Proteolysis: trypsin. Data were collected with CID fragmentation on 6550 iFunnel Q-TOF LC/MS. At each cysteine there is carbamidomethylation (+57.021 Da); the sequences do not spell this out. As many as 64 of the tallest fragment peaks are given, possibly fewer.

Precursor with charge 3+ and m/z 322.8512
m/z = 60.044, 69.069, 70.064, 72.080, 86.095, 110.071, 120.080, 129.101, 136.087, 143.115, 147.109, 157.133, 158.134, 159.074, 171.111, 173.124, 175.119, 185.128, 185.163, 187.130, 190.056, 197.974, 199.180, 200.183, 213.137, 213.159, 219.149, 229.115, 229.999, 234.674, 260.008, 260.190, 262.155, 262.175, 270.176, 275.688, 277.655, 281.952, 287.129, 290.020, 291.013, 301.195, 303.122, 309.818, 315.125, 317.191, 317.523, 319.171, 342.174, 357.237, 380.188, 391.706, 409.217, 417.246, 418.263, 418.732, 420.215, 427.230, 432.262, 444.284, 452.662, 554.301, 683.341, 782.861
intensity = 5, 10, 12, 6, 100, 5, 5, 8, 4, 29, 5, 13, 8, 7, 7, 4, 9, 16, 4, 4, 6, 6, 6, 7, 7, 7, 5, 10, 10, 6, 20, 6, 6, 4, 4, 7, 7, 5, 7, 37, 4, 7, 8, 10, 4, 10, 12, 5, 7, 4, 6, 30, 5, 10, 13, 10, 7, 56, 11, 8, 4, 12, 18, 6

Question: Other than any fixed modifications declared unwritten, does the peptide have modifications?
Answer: No, none to report.

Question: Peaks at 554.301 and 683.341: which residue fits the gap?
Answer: That is a gap of 129.040, so it matches glutamate (E) (residue mass 129.043).

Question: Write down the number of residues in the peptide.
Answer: Length: 8 residues.

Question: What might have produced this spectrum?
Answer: IAVEHLER, probability 99%

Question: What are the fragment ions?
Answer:
* 175.119 = y(1)
* 417.246 = y(3)
* 554.301 = y(4)
* 277.655 = y(4)^2+
* 683.341 = y(5)
* 342.174 = y(5)^2+
* 391.706 = y(6)^2+
* 427.230 = y(7)^2+
* 185.128 = b(2)
* 157.133 = a(2)
* 171.111 = int AV
* 72.080 = V immonium
* 86.095 = L/I immonium
* 110.071 = H immonium